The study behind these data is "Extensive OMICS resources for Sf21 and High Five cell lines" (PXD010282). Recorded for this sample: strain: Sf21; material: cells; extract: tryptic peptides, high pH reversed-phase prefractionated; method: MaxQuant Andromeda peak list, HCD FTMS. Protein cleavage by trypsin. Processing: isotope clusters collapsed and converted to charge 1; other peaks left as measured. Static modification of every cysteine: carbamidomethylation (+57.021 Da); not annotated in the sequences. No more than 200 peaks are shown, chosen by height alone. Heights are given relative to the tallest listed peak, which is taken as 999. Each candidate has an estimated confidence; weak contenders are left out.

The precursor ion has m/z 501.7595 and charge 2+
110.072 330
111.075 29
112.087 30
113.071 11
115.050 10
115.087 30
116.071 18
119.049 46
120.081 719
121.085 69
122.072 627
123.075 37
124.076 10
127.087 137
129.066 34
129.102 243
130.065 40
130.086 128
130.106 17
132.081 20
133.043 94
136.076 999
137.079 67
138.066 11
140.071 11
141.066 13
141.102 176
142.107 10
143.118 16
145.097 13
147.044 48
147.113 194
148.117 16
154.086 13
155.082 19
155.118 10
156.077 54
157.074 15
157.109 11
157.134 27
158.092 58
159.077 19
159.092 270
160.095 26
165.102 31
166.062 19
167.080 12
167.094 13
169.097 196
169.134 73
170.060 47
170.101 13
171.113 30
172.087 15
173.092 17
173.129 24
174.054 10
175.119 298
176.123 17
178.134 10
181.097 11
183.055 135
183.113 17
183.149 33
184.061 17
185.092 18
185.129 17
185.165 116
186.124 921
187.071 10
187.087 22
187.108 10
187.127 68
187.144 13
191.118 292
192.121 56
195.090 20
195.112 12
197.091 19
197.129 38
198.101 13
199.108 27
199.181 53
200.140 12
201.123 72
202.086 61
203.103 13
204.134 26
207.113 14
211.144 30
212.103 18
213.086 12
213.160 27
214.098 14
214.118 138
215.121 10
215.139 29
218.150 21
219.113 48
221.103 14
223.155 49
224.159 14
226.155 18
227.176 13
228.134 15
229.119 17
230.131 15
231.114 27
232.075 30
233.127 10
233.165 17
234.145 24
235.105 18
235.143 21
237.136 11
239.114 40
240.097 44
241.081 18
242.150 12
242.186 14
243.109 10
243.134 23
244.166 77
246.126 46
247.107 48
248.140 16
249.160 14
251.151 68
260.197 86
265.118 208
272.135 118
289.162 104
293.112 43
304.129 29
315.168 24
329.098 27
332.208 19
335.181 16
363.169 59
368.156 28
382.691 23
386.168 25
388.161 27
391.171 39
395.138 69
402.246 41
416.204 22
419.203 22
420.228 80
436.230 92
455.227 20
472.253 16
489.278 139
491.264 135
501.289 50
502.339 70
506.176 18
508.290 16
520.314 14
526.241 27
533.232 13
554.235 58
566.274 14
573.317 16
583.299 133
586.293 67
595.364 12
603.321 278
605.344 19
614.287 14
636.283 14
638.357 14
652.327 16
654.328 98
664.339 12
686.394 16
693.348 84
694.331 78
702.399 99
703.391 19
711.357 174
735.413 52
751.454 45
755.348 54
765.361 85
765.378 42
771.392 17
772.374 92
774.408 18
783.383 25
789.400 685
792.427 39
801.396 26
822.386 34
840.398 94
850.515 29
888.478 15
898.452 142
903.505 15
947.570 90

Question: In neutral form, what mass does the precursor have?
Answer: The calculation (m/z − 1.00728) × 2 returns 1001.504 Da.

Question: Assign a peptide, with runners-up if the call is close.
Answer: NVWNSLNR [0.99]

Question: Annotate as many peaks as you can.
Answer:
mz,ion
175.119,y1
289.162,y2
402.246,y3
489.278,y4
603.321,y5
789.400,y6
214.118,b2
157.109,y1-H2O
158.092,y1-NH3
272.135,y2-NH3
472.253,y4-NH3
586.293,y5-NH3
771.392,y6-H2O
772.374,y6-NH3
197.091,b2-NH3
186.124,a2
315.168,internal-NSL
388.161,internal-WNS
112.087,Imm-R-NH3
159.092,Imm-W
160.095,Imm-W 13C
176.123,y1 13C
215.121,b2 13C